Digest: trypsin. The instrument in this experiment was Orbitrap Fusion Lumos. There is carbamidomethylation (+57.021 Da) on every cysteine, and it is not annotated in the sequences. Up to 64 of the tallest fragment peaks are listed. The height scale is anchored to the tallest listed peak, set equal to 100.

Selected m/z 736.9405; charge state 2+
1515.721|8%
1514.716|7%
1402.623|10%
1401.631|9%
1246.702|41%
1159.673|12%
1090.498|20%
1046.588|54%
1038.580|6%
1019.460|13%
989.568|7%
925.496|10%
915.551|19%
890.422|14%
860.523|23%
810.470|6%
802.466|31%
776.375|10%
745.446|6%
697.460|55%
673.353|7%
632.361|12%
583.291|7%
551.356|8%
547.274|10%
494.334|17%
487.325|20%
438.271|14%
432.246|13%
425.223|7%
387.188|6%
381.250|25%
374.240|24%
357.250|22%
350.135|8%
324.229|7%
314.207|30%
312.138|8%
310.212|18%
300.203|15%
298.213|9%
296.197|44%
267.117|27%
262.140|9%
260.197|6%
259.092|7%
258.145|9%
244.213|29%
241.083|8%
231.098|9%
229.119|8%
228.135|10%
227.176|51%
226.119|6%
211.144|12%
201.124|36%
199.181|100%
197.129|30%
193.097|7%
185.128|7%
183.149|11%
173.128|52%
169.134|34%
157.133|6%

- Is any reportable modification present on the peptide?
  Modifications to report: none.

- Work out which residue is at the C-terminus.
  K, that is, lysine.

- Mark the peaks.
  260.197 y_2 | 374.240 y_3 | 487.325 y_4 | 697.460 y_6 | 860.523 y_7 | 989.568 y_8 | 1046.588 y_9 | 1159.673 y_10 | 1246.702 y_11 | 227.176 b_2 | 314.207 b_3 | 296.197 b_3-H2O | 199.181 a_2 | 258.145 internal-SIG | 324.229 internal-PII | 350.135 internal-GEY | 387.188 internal-SIGE | 438.271 internal-PIIN | 551.356 internal-PIINI

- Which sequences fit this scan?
  IISIGEYPIINIK (confidence 0.99)

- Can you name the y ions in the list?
  y2, y3, y4, y6, y7, y8, y9, y10 and y11.